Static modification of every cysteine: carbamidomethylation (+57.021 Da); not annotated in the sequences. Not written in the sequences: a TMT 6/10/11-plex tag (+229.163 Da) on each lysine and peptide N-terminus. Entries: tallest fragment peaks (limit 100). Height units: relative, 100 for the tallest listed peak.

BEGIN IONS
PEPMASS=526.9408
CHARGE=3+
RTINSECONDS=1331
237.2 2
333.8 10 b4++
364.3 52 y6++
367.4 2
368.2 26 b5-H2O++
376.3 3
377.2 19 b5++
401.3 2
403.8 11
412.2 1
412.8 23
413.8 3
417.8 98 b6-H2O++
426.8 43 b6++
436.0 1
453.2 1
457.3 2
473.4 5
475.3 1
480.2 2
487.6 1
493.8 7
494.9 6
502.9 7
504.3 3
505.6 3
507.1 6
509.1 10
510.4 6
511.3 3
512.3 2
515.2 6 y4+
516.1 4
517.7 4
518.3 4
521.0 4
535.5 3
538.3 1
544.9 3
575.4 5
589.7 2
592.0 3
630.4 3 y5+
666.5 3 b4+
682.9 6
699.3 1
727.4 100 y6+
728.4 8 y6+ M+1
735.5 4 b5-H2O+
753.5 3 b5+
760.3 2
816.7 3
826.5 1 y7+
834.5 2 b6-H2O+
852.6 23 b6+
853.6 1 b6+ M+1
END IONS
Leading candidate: HLGESVPDNPER - very strong, 99%
Mods: only the fixed ones; Theoretical neutral mass: 1577.8001 Da; Precursor mass error: +0.3 ppm; Share of listed intensity explained: 72%; Protein match: Butyrophilin subfamily 2 member A1 (BTN2A1, Q7KYR7); Residues whose order the peaks leave open: H1-E4, N9-R12

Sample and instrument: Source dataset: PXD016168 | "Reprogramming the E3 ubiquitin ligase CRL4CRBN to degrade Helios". Organism: Homo sapiens. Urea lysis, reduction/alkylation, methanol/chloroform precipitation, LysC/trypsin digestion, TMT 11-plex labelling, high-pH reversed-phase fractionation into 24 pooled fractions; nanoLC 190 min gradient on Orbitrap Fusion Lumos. Sample details: run type: fraction series; strain: Jurkat; material: cells; health: T-cell acute lymphoblastic leukemia cell line; time: 4 hours; tmt channels: vehicle (DMSO) x3, ALV1 1 µM, ALV2 1 µM; fraction: 16. The enzyme used for digestion was trypsin. Fragmentation: CID; instrument: Orbitrap Fusion Lumos. Fragments were measured at unit resolution, so match them within 0.5 m/z.